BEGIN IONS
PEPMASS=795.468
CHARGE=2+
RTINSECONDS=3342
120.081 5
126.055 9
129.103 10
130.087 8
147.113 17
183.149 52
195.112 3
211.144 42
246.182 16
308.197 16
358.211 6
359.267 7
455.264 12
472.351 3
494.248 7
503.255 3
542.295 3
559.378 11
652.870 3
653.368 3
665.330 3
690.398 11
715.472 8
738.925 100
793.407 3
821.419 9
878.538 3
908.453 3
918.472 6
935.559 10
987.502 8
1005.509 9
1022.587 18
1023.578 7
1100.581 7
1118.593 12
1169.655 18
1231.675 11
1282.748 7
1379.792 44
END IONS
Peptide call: IPPLFSGYGVSILVK (almost certain)
Formula: C78H124N16O19; Calculated monoisotopic mass: 1588.9229 Da; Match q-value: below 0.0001; Neutral mass: 1588.921 Da; Stretches of unproven order: G9-V10
Annotated peaks:
147.113	y1
246.182	y2
359.267	y3
472.351	y4
559.378	y5
715.472	y7
878.538	y8
935.559	y9
1022.587	y10
1169.655	y11
1282.748	y12
1379.792	y13
690.398	y13(2+)
738.925	y14(2+)
211.144	b2
308.197	b3
1118.593	b11
1231.675	b12
129.103	y1-H2O
130.087	y1-NH3
1100.581	b11-H2O
183.149	a2
195.112	internal-PP
358.211	internal-PLF
455.264	internal-PPLF
542.295	internal-PPLFS
665.330	internal-PLFSGY
120.081	immonium F

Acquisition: For digestion, trypsin was used. MS instrument: Q Exactive.